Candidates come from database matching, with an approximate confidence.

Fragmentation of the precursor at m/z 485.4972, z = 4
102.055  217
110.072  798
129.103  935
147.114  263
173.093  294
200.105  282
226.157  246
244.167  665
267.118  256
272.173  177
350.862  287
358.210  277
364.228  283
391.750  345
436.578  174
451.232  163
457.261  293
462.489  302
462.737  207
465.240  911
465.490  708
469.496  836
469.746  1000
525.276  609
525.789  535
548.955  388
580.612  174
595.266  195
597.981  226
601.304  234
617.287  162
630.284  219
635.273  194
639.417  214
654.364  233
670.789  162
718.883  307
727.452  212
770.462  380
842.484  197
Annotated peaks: y1 +K at 147.114; y2 +P at 244.167; y3 +N at 358.210; y7 at 727.452; y7²⁺ at 364.228; y8 +D at 842.484; y9²⁺ +A at 457.261; y10²⁺ +H at 525.789; y10³⁺ at 350.862; y13²⁺ +SGI at 654.364; y13³⁺ at 436.578; y14²⁺ +E at 718.883; y15³⁺ +H at 525.276; y16³⁺ +A at 548.955; y17³⁺ +F at 597.981; b12²⁺ at 635.273; b13²⁺ +A at 670.789; y1-H2O at 129.103; y2-H2O at 226.157; a2 at 267.118; precursor-CH4SO⁴⁺ at 469.496; imm. E at 102.055; imm. H at 110.072; precursor-CH4SO⁴⁺+i at 469.746
Potential peptides:
  M[Oxidation]FAHESGIHADGALKNPK - firm, 98%
Chemical formula: C84H131N25O26S | Calculated mass: 1937.9418 Da | Error: +9.2 ppm | Explained intensity: 66% | Observed mass: 1937.960 Da | Termini: one end was not made by the enzyme | Order not fixed by the main ion series: S6-I8, L14-K15

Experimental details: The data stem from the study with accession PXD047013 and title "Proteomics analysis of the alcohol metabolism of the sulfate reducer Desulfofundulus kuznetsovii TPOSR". Sampled organism(s): Desulfofundulus sp. TPOSR. Experimental condition: strain: TPOSR (DSM 110707); genome: GCF_011393055.1; material: cells; treatment: methanol (20 mM) as electron donor; time: mid-exponential phase. Protease for the digest: trypsin. The measurements used Orbitrap Exploris 480 as the mass spectrometer and HCD for fragmentation.